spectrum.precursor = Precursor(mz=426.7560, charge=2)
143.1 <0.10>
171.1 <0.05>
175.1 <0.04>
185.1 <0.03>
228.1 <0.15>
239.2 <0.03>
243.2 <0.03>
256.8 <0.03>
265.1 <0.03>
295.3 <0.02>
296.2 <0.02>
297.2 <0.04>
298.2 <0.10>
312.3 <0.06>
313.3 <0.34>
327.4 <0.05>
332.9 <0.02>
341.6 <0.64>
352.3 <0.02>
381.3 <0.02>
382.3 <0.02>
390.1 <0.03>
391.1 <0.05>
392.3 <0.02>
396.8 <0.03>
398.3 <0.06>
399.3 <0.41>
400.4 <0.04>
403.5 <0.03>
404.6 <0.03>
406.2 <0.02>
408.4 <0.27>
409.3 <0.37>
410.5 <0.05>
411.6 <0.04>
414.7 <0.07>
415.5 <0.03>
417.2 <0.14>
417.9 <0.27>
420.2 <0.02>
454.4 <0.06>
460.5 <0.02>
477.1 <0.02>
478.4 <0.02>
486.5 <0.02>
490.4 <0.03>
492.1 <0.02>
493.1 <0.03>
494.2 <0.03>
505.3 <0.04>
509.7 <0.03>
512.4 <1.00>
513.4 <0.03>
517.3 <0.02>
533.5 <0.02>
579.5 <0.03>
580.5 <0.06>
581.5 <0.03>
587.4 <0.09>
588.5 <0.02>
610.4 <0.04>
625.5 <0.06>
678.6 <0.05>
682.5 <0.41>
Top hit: GLGIISHR
Certainty: 0.99
Modifications: none
Elemental formula: C37H65N13O10
Calculated mass: 851.4977 Da
Mass error: -0.3 ppm
Explained intensity: 60%
Order not fixed by the main ion series: G1-L2
Fragment matches: 143.1 [a2]; 228.1 [b3]; 295.3 [y2-NH3]; 312.3 [y2]; 313.3 [y5++]; 341.6 [y6++]; 381.3 [y3-H2O]; 399.3 [y3]; 400.4 [y3 isotope]; 417.9 [parent-H2O++]; 454.4 [b5]; 512.4 [y4]; 625.5 [y5]; 678.6 [b7]; 682.5 [y6]

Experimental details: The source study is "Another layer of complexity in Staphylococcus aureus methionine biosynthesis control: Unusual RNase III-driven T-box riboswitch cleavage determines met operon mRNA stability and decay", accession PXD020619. Sample organism: Staphylococcus aureus subsp. aureus str. Newman. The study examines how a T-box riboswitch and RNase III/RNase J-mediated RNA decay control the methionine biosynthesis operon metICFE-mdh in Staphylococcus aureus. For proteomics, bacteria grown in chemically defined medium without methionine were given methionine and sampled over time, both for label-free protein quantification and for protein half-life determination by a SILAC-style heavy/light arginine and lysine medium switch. The digest was prepared with trypsin. Which fragmentation method? CID. Expect fragment mass errors of up to 0.5 m/z.